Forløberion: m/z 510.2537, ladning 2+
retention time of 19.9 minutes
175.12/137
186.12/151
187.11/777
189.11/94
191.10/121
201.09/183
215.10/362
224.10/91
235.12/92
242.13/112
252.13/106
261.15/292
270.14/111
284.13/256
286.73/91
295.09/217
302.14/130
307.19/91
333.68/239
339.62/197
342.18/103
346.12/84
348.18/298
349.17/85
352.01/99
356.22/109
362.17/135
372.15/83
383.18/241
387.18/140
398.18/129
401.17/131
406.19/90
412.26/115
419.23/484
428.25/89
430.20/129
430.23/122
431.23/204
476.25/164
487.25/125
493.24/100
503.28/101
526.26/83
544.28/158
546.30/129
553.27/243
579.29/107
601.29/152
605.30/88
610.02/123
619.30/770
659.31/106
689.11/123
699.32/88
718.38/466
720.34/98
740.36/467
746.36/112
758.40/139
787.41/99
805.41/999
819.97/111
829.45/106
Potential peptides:
  DVSVEAASGGK: confident
Monoisotopic mass: 1018.4931 Da; Intensity explained: 42%; Backbone bonds with an ion: 6 of 10; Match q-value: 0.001; Precursor neutral mass: 1018.493 Da; Peptide ends: one end was not made by the enzyme
Peaks accounted for: [(805.41, "y9"), (187.11, "a2"), (619.30, "y7"), (419.23, "y5"), (718.38, "y8"), (215.10, "b2"), (348.18, "y4"), (261.15, "y3"), (284.13, "b3-H2O"), (201.09, "int(EA)"), (601.29, "b6")]

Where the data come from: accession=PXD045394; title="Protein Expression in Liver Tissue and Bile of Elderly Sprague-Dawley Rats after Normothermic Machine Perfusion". Material from Rattus norvegicus was analysed. Experimental condition: strain: Sprague-Dawley; material: liver tissue. Digestion enzyme: trypsin. Spectra were acquired on impact II.